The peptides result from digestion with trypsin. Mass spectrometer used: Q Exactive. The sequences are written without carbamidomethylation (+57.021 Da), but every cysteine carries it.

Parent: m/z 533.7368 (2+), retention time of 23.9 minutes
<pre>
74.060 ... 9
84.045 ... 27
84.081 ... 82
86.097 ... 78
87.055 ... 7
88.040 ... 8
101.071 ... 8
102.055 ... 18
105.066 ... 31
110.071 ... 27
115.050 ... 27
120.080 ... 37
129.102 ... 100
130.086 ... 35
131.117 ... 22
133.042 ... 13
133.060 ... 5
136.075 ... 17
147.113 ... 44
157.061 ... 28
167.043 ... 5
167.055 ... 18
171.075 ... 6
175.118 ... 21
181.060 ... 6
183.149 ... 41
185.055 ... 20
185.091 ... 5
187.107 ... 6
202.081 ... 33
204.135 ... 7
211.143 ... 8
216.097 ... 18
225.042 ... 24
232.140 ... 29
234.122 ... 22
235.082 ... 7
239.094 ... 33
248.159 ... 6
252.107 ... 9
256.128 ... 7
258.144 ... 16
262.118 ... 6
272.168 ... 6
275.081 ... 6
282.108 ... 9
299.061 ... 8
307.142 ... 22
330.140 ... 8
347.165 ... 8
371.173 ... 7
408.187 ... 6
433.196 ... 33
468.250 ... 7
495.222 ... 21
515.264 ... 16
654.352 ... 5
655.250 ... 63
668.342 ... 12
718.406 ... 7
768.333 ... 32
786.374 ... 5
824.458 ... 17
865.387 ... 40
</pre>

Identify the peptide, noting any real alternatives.
SNPLCSTCK (99%)

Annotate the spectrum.
74.06 imm. T
84.08 imm. K-NH3
86.10 imm. L/I
87.06 imm. N
129.10 y1-H2O
130.09 y1-NH3
133.04 imm. C(cam)
147.11 y1
185.06 b2-NH3
202.08 b2
282.11 b3-NH3
307.14 y2
371.17 internal-PLC
408.19 y3
433.20 y7 2+
495.22 y4
655.25 y5
768.33 y6
865.39 y7

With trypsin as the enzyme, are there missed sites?
No, none.